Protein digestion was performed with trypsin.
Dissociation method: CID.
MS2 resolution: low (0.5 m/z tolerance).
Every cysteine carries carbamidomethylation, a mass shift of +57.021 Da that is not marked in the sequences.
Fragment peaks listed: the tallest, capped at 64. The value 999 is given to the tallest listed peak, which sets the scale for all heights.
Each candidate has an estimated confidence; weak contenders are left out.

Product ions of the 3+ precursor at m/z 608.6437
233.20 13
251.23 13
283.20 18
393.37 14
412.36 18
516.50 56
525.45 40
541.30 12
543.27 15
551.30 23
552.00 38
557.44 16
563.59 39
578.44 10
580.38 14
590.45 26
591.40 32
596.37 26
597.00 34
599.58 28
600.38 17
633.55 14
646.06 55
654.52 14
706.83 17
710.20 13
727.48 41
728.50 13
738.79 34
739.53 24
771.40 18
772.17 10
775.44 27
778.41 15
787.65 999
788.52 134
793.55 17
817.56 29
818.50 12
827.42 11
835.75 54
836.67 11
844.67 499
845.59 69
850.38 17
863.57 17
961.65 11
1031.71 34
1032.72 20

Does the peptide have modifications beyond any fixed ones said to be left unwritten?
Yes, it bears a heavy SILAC label on K1, a heavy SILAC label on K10 and a heavy SILAC label on K16.

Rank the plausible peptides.
K[+8.0142]NPGEVCPAK[+8.0142]WEEGAK[+8.0142]
How sure: firm

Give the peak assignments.
mz,ion
525.45,y14^3
563.59,y15^3
596.37,y10^2
646.06,y11^2
727.48,y6
728.50,y6 isotope
775.44,b7-H2O
787.65,y14^2
844.67,y15^2
1031.71,y9
1032.72,y9 isotope

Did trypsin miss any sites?
None present.

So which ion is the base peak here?
At m/z 787.65: y14^2, corresponding to the last 14 residues (PGEVCPAKWEEGAK), charge 2+.

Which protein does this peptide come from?
Alkyl hydroperoxide reductase C (ahpC, P0A0B5), residues 162 to 177.